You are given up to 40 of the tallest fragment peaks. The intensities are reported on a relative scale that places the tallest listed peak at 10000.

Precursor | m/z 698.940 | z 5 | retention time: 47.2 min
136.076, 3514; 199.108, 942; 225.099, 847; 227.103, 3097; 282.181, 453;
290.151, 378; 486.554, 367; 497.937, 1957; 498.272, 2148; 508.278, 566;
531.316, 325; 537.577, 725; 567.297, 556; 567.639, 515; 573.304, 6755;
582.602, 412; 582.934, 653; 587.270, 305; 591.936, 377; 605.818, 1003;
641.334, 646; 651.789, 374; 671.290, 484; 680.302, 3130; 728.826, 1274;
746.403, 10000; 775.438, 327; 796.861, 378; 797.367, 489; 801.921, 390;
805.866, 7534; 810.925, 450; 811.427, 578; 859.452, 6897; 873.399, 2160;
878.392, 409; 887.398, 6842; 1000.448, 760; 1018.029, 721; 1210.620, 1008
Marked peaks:
mz,ion
531.316,y5
775.438,y7 +PF
1210.620,y12
605.818,y12²⁺
641.334,y13²⁺ +A
746.403,y15²⁺ +PL
497.937,y15³⁺
810.925,y16²⁺ +E
859.452,y17²⁺ +P
573.304,y17³⁺
1018.029,y20²⁺ +PGY
225.099,b2 +SH
587.270,b11²⁺
651.789,b12²⁺ +E
680.302,b13²⁺ +G
728.826,b14²⁺ +P
805.866,b16²⁺ +PG
537.577,b16³⁺
887.398,b17²⁺ +Y
591.936,b17³⁺
1000.448,b19²⁺ +PE
801.921,y16-H2O²⁺
671.290,b13-H2O²⁺
796.861,b16-H2O²⁺
878.392,b17-H2O²⁺
199.108,PE-CO internal
227.103,PE internal
282.181,PLA internal
508.278,PEPLA internal
136.076,immonium Y
498.272,y15³⁺ M+1
797.367,b16-H2O²⁺ M+1
811.427,y16²⁺ M+1
Candidate peptides: {"SHSLSFGGREDEGPPGYPEPLAPGHGSPFPSLSK": "high, 90%"}
Elemental formula: C156H228N42O50; Theoretical neutral mass: 3489.6589 Da; Explained intensity: 93%; Bond coverage: 13 of 33; Protein's organism: Homo sapiens

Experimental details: Material from Homo sapiens was analysed. The fragmentation method was HCD.